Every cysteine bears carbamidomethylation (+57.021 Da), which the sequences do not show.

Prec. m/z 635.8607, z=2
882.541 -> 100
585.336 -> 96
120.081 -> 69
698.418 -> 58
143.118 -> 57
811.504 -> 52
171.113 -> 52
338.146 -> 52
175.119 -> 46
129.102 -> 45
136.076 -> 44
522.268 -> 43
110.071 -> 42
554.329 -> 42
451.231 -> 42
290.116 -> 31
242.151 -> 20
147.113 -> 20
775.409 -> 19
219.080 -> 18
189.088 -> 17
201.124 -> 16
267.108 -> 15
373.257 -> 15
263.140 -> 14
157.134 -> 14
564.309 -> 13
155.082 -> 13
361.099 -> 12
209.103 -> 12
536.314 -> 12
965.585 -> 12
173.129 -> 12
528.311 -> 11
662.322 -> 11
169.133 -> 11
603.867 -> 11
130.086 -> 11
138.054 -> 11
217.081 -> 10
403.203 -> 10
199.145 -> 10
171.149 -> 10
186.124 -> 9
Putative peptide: AVAM(ox)ALLPDVVR
ID confidence: secure, 99%
Other candidates: none found
PTMs: oxidation on M4; Chemical formula: C56H99N15O16S; Precursor error: -3.7 ppm; Residues the ladder does not order: A1-V2, P8-D9
Ions assigned:
ion	m/z
a2	143.118
b2	171.113
internal-VV-CO	171.149
y1	175.119
internal-VV	199.145
internal-AM(ox)	219.080
b3	242.151
internal-AM(ox)A	290.116
y3	373.257
internal-AM(ox)AL	403.203
y5	585.336
precursor-CH4SO^2	603.867
y6	698.418
y7	811.504
y8	882.541

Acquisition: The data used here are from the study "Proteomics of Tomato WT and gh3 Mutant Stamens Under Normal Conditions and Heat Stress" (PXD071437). This sample is of Solanum lycopersicum origin. Sample details: strain: Micro-Tom; material: stamens from 10 mm floral buds. The proteins underwent trypsin digestion. Analysis was carried out on Q Exactive.